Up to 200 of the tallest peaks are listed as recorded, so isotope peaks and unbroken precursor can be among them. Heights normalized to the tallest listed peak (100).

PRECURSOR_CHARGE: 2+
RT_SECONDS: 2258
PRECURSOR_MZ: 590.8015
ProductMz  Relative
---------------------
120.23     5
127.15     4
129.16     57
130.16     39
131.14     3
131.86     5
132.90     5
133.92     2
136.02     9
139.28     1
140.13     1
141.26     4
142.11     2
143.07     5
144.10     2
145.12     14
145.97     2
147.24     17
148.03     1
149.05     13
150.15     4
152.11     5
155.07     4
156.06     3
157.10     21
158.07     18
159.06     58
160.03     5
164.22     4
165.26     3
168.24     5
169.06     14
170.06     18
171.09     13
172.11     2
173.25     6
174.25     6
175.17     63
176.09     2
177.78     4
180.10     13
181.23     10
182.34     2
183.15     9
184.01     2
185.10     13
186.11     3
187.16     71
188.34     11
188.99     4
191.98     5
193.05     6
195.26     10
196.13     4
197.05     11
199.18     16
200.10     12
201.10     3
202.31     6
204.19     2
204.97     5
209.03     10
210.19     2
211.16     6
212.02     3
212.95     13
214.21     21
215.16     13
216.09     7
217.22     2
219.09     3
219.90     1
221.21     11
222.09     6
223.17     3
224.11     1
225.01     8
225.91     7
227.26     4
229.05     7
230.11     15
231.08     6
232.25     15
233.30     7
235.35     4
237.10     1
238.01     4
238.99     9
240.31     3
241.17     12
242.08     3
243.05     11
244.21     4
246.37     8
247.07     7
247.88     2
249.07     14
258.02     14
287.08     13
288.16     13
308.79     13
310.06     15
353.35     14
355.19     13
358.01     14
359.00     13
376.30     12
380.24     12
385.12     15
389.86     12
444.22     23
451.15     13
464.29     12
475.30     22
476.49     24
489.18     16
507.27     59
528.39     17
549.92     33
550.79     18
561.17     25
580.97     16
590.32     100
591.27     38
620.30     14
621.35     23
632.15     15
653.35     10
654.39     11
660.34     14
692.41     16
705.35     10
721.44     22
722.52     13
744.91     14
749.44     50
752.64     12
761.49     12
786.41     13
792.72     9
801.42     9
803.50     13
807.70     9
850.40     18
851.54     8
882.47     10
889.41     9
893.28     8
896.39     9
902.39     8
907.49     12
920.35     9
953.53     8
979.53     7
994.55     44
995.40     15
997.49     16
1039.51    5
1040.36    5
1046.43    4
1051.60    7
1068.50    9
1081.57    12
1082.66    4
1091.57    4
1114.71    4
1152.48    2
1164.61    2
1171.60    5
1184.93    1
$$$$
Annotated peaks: 175.17: y1, 507.27: y5, 620.30: y6, 721.44: y7, 850.40: y8, 907.49: y9, 994.55: y10, 1081.57: y11, 187.16: b2, 561.17: b6, 157.10: y1-H2O, 169.06: b2-H2O, 159.06: a2, 120.23: F immonium, 722.52: y7 iso1, 851.54: y8 iso1, 995.40: y10 iso1, 1082.66: y11 iso1
Putative IDs:
1. VSSGETIGFGAR	0.99
Monoisotopic mass: 1179.5884 Da | Precursor mass error: +0.0 ppm | Matched intensity: 23% | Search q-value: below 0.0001 | Source protein: DNA primase (dnaG, O52200) | Measured neutral mass: 1179.588 Da | Order not fixed by the main ion series: G8-A11

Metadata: The sample analysed here came from Mycolicibacterium smegmatis. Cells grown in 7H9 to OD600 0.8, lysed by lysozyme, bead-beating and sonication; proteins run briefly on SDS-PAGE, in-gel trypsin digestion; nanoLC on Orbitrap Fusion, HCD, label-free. Sample conditions: material: whole cells; medium: Middlebrook 7H9; time: mid-exponential phase (OD600 0.8); genotype: nagA deletion mutant. Protease: trypsin. Measurements were performed with Orbitrap Fusion as the instrument. The fragment scans are low resolution (about ±0.5 m/z).